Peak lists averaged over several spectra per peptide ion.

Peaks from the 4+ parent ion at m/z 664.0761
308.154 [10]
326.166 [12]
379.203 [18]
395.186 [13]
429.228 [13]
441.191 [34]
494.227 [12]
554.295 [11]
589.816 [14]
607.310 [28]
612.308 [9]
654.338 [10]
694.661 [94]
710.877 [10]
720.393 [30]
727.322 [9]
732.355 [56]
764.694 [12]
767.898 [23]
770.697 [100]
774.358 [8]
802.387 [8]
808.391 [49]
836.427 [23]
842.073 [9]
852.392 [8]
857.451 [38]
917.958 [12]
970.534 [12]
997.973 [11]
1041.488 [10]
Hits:
* ETLDLSC[Carbamidomethyl]YHNLEAHLHLLDGFR [0.99]
Modified residues: carbamidomethylation on C7 | Chemical formula: C117H177N33O36S | Monoisotopic mass: 2652.2755 Da | Bonds covered: 19 of 21 | Residues the ladder does not order: G20-R22
Peak identities:
  326.166 b3-H2O
  379.203 y3
  429.228 y7++
  441.191 b4-H2O
  494.227 y4
  554.295 y9++
  589.816 y10++
  607.310 y5
  612.308 y15+++
  654.338 y11++
  694.661 y17+++
  710.877 y12++
  720.393 y6
  732.355 y18+++
  767.898 y13++
  770.697 y19+++
  808.391 y20+++
  836.427 y14++
  842.073 y21+++
  857.451 y7
  917.958 y15++
  970.534 y8
  997.973 y16++
  1041.488 y17++

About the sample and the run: Sample origin: Zea mays. Precursor fragmentation: CID.